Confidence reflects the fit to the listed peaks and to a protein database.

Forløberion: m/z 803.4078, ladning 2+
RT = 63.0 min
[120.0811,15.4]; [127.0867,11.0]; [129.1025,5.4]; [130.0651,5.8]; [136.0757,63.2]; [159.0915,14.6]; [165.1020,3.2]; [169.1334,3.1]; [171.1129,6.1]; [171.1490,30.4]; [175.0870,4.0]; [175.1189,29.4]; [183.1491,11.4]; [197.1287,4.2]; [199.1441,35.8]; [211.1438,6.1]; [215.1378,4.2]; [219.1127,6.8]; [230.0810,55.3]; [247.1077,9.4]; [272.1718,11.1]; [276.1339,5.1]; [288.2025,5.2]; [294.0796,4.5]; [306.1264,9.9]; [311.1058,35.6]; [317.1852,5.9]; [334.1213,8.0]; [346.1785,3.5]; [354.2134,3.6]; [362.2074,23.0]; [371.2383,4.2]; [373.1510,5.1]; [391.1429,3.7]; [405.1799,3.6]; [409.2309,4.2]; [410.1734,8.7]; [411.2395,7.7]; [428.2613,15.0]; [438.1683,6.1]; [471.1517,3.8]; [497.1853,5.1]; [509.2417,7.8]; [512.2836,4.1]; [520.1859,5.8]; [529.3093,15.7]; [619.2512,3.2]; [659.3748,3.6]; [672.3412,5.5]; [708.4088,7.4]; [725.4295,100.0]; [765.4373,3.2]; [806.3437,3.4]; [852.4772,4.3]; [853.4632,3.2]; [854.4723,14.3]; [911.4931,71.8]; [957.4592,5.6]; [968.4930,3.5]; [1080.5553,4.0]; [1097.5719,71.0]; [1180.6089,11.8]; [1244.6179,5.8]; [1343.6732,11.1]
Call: VVYM(+15.99)WGEPVTGPVR
Est. probability: 0.99
Runners-up: -
Mods: oxidation on M4; Monoisotopic mass: 1604.8021 Da; Precursor error: -0.7 ppm; Intensity explained: 73%; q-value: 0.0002; From protein: GMP synthase (glutamine-hydrolyzing) (PTSG_01030, F2TY69); Organism: Salpingoeca rosetta; Precursor neutral mass: 1604.801 Da
Matched peaks:
ion	m/z
y7	725.4295
y9	911.4931
y10	1097.5719
imm Y	136.0757
b2	199.1441
internal YM(+15.99)	311.1058
a2	171.1490
y1	175.1189
b3	362.2074
y5	529.3093
y4	428.2613
imm W	159.0915
y8	854.4723
y11-CH4SO	1180.6089
y12-CH4SO	1343.6732
internal M(+15.99)W-CO	306.1264
internal VYM(+15.99)	410.1734
internal M(+15.99)W	334.1213
b4	509.2417
y4-NH3	411.2395
y7-NH3	708.4088
y11	1244.6179
internal M(+15.99)WGE	520.1859
internal WGE	373.1510
internal YM(+15.99)W	497.1853
y3	371.2383
internal PV	197.1287
y5-NH3	512.2836
y10-NH3	1080.5553
internal M(+15.99)WG	391.1429
y3-NH3	354.2134
internal PV-CO	169.1334

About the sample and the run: The proteins underwent trypsin digestion.